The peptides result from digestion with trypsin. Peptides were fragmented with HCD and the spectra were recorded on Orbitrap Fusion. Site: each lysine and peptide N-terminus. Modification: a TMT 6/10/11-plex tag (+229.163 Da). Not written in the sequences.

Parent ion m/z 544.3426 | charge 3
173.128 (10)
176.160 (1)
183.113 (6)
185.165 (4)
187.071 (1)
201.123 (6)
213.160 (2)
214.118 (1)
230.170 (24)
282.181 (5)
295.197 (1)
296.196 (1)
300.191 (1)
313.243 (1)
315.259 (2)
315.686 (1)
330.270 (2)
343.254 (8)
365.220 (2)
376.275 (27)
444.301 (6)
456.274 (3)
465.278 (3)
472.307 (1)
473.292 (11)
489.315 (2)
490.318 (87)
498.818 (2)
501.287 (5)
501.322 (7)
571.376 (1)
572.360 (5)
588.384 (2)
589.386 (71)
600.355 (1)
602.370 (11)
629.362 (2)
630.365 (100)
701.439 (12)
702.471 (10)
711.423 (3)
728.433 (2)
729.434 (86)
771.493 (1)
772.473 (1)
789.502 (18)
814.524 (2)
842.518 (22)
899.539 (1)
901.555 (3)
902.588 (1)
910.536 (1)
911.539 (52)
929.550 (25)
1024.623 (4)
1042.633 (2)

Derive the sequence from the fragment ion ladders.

At charge 3+, a precursor m/z of 544.3426 gives a neutral mass of 1630.006 Da.

y series | from C-terminus | start H2O + H+ (19.018):
y1 376.275: +357.257 = K(+229.16)
y2 490.318: +114.043 = N
y3 589.386: +99.068 = V
y4 702.471: +113.085 = L/I
y5 789.502: +87.031 = S
y6 902.588: +113.086 = L/I
What is left from the last y ion to MH+: 728.43 = a gap, not read here

b fragments, read from the N-terminus, starting with one proton (1.007):
b1 343.254: +342.247 = L/I with the terminal +229.16
b2 444.301: +101.047 = T
b3 501.322: +57.021 = G
b4 630.365: +129.043 = E
b5 729.434: +99.069 = V
b6 842.518: +113.084 = L/I
b7 929.550: +87.032 = S
b8 1042.633: +113.083 = L/I
Whole peptide (MH+, less water) minus the last b ion: 570.37 = a gap, not read here

The spectrum is assigned to LTGEVLSIVNK, calculated mass 1630.007 Da. Caveat: nothing in these steps tells L from I.

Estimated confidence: 0.99
Marked peaks: 173.13 is internal-LS-CO; 183.11 is internal-LS-H2O; 185.17 is internal-VL-CO; 187.07 is internal-GE; 201.12 is internal-LS; 213.16 is internal-VL; 214.12 is internal-VN; 230.17 is cleaved tag; 282.18 is internal-VLS-H2O; 295.20 is y(3)++; 300.19 is internal-VLS; 315.26 is a(1); 343.25 is b(1); 376.28 is y(1); 444.30 is b(2); 472.31 is y(2)-H2O; 473.29 is y(2)-NH3; 490.32 is y(2); 501.32 is b(3); 571.38 is y(3)-H2O; 572.36 is y(3)-NH3; 589.39 is y(3); 602.37 is a(4); 630.37 is b(4); 701.44 is a(5); 702.47 is y(4); 711.42 is b(5)-H2O; 729.43 is b(5); 771.49 is y(5)-H2O; 772.47 is y(5)-NH3; 789.50 is y(5); 814.52 is a(6); 842.52 is b(6); 901.56 is a(7); 902.59 is y(6); 911.54 is b(7)-H2O; 929.55 is b(7); 1024.62 is b(8)-H2O; 1042.63 is b(8)